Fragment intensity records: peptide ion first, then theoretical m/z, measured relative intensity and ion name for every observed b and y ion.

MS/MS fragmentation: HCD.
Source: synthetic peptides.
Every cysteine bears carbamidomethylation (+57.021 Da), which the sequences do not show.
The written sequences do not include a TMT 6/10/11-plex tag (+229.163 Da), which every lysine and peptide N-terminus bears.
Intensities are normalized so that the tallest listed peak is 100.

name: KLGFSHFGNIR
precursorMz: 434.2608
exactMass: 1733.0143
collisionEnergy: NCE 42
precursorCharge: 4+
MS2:
(175.1190,100.0) = y1
(288.2030,11.0) = y2
(294.2177,58.0) = b1(2+)
(350.7597,21.0) = b2(2+)
(372.2010,3.0) = y6(2+)
(379.2704,96.0) = b3(2+)
(402.2459,6.0) = y3
(452.8047,56.0) = b4(2+)
(459.2674,90.0) = y4
(496.3207,48.0) = b5(2+)
(564.8502,4.0) = b6(2+)
(587.4281,18.0) = b1
(606.3358,68.0) = y5
(700.5121,4.0) = b2
(743.3947,4.0) = y6
(757.5336,6.0) = b3
(830.4268,3.0) = y7
(904.6021,3.0) = b4

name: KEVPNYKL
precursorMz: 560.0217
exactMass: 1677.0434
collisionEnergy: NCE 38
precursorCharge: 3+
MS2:
(132.1019,2.0) = y1
(294.2177,5.0) = b1(2+)
(358.7390,100.0) = b2(2+)
(408.2732,53.0) = b3(2+)
(432.2631,6.0) = y5(2+)
(456.7996,2.0) = b4(2+)
(489.3598,10.0) = y2
(513.8210,11.0) = b5(2+)
(587.4281,3.0) = b1
(595.3527,5.0) = b6(2+)
(652.4232,9.0) = y3
(716.4707,10.0) = b2
(766.4661,9.0) = y4
(815.5391,8.0) = b3
(863.5188,37.0) = y5
(962.5872,4.0) = y6
(1026.6348,2.0) = b5
(1091.6299,1.0) = y7
(1189.6981,1.0) = b6

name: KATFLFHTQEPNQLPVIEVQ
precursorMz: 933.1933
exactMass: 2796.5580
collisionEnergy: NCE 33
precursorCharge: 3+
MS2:
(147.0764,54.3) = y1
(246.1448,40.0) = y2
(375.1874,5.7) = y3
(453.7943,1.4) = b4(2+)
(488.2715,5.7) = y4
(510.3363,7.1) = b5(2+)
(583.8705,7.1) = b6(2+)
(587.3399,2.9) = y5
(587.4281,4.3) = b1
(652.4000,14.3) = b7(2+)
(684.3926,15.7) = y6
(702.9238,11.4) = b8(2+)
(759.5129,1.4) = b3
(766.9531,18.6) = b9(2+)
(831.4744,95.7) = b10(2+)
(880.0008,4.3) = b11(2+)
(906.5813,2.9) = b4
(937.0223,21.4) = b12(2+)
(1001.0516,75.7) = b13(2+)
(1019.6653,5.7) = b5
(1057.5936,100.0) = b14(2+)
(1106.1200,4.3) = b15(2+)
(1155.6542,18.6) = b16(2+)
(1166.7338,8.6) = b6
(1212.1962,4.3) = b17(2+)
(1276.7175,5.7) = b18(2+)
(1303.7927,7.1) = b7
(1404.8403,2.9) = b8
(1532.8989,1.4) = b9
(1661.9415,4.3) = b10

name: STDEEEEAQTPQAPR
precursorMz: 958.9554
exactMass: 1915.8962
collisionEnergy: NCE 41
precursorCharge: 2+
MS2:
(175.1190,22.0) = y1
(272.1717,42.0) = y2
(317.2022,35.0) = b1
(343.2088,18.0) = y3
(418.2499,15.0) = b2
(471.2674,4.0) = y4
(533.2769,100.0) = b3
(568.3202,59.0) = y5
(662.3195,38.0) = b4
(669.3679,13.0) = y6
(791.3621,50.0) = b5
(797.4265,9.0) = y7
(868.4636,36.0) = y8
(920.4047,49.0) = b6
(997.5061,20.0) = y9
(1049.4473,56.0) = b7
(1120.4844,33.0) = b8
(1126.5487,17.0) = y10
(1248.5430,18.0) = b9
(1255.5913,12.0) = y11
(1349.5906,6.0) = b10
(1384.6339,24.0) = y12
(1499.6609,6.0) = y13
(1600.7085,4.0) = y14
(1742.7919,3.0) = b14

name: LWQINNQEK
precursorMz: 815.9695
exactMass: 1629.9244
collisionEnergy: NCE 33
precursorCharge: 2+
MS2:
(343.2543,100.0) = b1
(376.2757,51.0) = y1
(505.3183,20.0) = y2
(529.3336,37.0) = b2
(633.3769,11.0) = y3
(644.8460,2.0) = y8(2+)
(657.3922,46.0) = b3
(747.4199,14.0) = y4
(770.4763,21.0) = b4
(861.4628,31.0) = y5
(884.5192,8.0) = b5
(974.5468,19.0) = y6
(998.5621,6.0) = b6
(1102.6053,13.0) = y7
(1126.6206,5.0) = b7
(1255.6632,6.0) = b8
(1288.6847,18.0) = y8

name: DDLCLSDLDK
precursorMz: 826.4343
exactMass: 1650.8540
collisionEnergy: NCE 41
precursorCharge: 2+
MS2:
(345.1971,29.0) = b1
(376.2757,87.0) = y1
(460.2241,100.0) = b2
(491.3027,17.0) = y2
(573.3082,27.0) = b3
(604.3867,34.0) = y3
(719.4137,9.0) = y4
(733.3388,51.0) = b4
(806.4457,20.0) = y5
(846.4229,16.0) = b5
(933.4549,9.0) = b6
(1048.4818,28.0) = b7
(1276.5929,10.0) = b9

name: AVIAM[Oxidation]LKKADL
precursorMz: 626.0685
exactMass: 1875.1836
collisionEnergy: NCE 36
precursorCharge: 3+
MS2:
(301.2073,90.9) = b1
(400.2757,100.0) = b2
(513.3598,63.6) = b3
(516.8445,22.7) = y5(2+)
(573.3865,27.3) = y6(2+)
(584.3969,45.5) = b4
(601.3907,22.7) = b7(2+)
(675.4238,27.3) = y4
(682.4228,13.6) = y8(2+)
(731.4323,4.5) = b5
(738.9648,9.1) = y9(2+)
(788.4990,13.6) = y10(2+)
(1145.7659,4.5) = y6

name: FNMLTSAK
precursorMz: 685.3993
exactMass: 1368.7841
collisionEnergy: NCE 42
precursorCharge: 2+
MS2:
(376.2757,64.0) = y1
(377.2386,60.0) = b1
(447.3128,34.0) = y2
(491.2816,100.0) = b2
(534.3448,44.0) = y3
(622.3220,65.0) = b3
(635.3926,45.0) = y4
(735.4061,34.0) = b4
(748.4766,22.0) = y5
(836.4538,18.0) = b5
(879.5171,8.0) = y6
(923.4858,9.0) = b6
(993.5601,10.0) = y7

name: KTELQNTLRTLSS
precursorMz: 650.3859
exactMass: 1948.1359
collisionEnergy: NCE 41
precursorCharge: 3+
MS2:
(106.0499,8.0) = y1
(193.0819,14.0) = y2
(294.2177,18.0) = b1(2+)
(344.7415,16.0) = b2(2+)
(409.2628,100.0) = b3(2+)
(465.8049,31.0) = b4(2+)
(529.8342,46.0) = b5(2+)
(563.3148,7.0) = y5
(586.8556,46.0) = b6(2+)
(587.4281,6.0) = b1
(637.3795,26.0) = b7(2+)
(676.3988,9.0) = y6
(688.4758,3.0) = b2
(693.9215,10.0) = b8(2+)
(777.4465,8.0) = y7
(817.5184,7.0) = b3
(822.4958,2.0) = b10(2+)
(891.4894,12.0) = y8
(930.6024,4.0) = b4
(1019.5480,9.0) = y9
(1058.6610,3.0) = b5
(1132.6321,9.0) = y10
(1261.6747,3.0) = y11
(1362.7223,6.0) = y12